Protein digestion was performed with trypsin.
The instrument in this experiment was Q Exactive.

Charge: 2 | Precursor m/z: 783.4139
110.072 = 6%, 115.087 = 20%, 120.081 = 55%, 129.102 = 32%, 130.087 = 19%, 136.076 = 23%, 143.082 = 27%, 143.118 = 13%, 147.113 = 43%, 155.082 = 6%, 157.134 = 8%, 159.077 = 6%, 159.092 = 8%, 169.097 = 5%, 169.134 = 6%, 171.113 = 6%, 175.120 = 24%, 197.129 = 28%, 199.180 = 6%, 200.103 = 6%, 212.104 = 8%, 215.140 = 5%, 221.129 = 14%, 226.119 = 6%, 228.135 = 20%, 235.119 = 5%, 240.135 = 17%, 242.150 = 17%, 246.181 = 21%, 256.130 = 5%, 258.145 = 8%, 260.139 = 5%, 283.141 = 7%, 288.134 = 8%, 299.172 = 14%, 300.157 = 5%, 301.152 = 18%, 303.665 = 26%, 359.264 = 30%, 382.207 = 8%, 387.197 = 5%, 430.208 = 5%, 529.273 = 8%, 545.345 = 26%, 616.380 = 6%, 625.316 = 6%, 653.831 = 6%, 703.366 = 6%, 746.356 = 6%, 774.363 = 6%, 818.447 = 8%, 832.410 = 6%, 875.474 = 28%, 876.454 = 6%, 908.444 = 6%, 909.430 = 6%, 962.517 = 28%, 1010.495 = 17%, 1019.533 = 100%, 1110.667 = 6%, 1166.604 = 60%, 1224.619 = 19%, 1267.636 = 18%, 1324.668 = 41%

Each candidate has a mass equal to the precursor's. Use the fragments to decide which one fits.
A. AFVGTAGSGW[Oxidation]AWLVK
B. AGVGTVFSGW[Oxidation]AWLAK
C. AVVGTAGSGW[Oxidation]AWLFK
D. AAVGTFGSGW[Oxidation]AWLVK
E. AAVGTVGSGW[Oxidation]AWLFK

AAVGTFGSGW[Oxidation]AWLVK, option D. Matching the b and y ions to the spectrum gives 9 for A, 2 for B, 3 for C, 15 for D and 8 for E.

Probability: 0.90
Fragment assignments:
115.087	a2
120.081	immonium F
129.102	y1-H2O
130.087	y1-NH3
143.082	b2
143.118	int(AV-CO)
147.113	y1
159.077	int(GT)
159.092	immonium W
171.113	int(AV)
228.135	int(AVG)
240.135	int(VGT-H2O)
242.150	b3
246.181	y2
258.145	int(VGT)
299.172	b4
359.264	y3
382.207	b5-H2O
529.273	b6-H2O
545.345	y4
616.380	y5
625.316	y11-H2O 2+
653.831	y12-H2O 2+
703.366	y13-H2O 2+
818.447	y6
875.474	y7
962.517	y8
1019.533	y9
1166.604	y10
1267.636	y11
1324.668	y12